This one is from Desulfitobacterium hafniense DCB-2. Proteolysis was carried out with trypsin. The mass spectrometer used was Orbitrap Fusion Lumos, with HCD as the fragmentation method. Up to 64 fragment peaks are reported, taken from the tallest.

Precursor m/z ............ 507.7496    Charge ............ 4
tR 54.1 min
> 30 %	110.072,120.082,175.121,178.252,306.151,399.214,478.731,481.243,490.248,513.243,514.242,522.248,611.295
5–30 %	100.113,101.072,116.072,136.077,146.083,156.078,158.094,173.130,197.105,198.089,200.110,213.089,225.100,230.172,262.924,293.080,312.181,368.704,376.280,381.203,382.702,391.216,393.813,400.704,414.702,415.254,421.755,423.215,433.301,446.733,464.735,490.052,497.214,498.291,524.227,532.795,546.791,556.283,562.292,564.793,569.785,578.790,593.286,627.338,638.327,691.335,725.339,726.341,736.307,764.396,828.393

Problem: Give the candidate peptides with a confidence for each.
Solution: [TMT6plex]-GQM[Oxidation]EHQSLFNPDSHR
Certainty: 99%

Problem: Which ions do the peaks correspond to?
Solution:
ion	m/z
y1	175.121
y2	312.181
y3	399.214
y3(2+)	200.110
y4	514.242
y5	611.295
y5(2+)	306.151
y6	725.339
b2	415.254
b3	562.292
b4	691.335
b5	828.393
b5(2+)	414.702
b6(2+)	478.731
b7(2+)	522.248
b8(2+)	578.790
y1-NH3	158.094
y3-H2O	381.203
y4-NH3	497.214
y5-H2O	593.286
b3-CH4SO	498.291
b4-CH4SO	627.338
b5-CH4SO	764.396
b7-H2O(2+)	513.243
b8-H2O(2+)	569.785
int. SH-CO	197.105
int. PD	213.089
int. SH	225.100
immonium Q	101.072
immonium H	110.072
immonium F	120.082
whole tag	230.172

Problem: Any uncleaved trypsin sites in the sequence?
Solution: Missed sites: 0.

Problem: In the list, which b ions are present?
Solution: b2, b3, b4, b5, b6, b7 and b8.